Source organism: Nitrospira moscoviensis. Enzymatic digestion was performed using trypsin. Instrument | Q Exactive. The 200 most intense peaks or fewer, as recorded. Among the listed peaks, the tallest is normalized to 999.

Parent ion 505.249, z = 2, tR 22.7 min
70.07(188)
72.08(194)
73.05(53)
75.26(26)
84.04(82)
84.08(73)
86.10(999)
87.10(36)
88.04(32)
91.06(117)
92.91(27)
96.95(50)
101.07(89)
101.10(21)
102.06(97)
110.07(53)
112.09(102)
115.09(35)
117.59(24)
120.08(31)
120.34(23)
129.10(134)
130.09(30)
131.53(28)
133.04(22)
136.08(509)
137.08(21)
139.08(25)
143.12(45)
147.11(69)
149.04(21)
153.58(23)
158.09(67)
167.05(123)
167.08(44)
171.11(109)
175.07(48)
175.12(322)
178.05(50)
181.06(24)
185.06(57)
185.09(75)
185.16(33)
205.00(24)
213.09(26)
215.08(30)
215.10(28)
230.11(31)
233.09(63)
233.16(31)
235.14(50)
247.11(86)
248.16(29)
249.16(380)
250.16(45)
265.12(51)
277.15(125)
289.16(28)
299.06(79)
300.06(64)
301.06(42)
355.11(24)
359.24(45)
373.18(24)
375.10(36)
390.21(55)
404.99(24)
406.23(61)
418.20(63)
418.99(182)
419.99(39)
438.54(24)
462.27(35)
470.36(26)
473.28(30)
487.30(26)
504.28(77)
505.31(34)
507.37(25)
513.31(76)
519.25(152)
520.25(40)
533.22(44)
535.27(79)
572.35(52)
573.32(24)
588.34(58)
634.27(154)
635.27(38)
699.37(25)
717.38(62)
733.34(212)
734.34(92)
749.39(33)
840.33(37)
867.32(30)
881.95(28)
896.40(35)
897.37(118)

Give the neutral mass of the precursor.
1008.483 Da, found by subtracting 1.00728 from the m/z and multiplying the difference by 2.

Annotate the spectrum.
m/z 175.12: y1
m/z 289.16: y2
m/z 390.21: y3
m/z 519.25: y4
m/z 634.27: y5
m/z 733.34: y6
m/z 896.40: y7
m/z 277.15: b2
m/z 158.09: y1-NH3
m/z 373.18: y3-NH3
m/z 249.16: a2
m/z 215.10: internal VD
m/z 72.08: Imm-V
m/z 84.04: Imm-E-H2O
m/z 86.10: Imm-L/I
m/z 88.04: Imm-D
m/z 102.06: Imm-E
m/z 112.09: Imm-R-NH3
m/z 136.08: Imm-Y
m/z 87.10: Imm-L/I iso1
m/z 137.08: Imm-Y iso1
m/z 250.16: a2 iso1
m/z 635.27: y5 iso1

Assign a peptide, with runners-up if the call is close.
LYVDETNR (confidence 99%)

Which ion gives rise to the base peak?
At m/z 86.10 the ion is Imm-L/I, which denotes the immonium ion of leucine or isoleucine.

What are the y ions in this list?
y1, y2, y3, y4, y5, y6 and y7.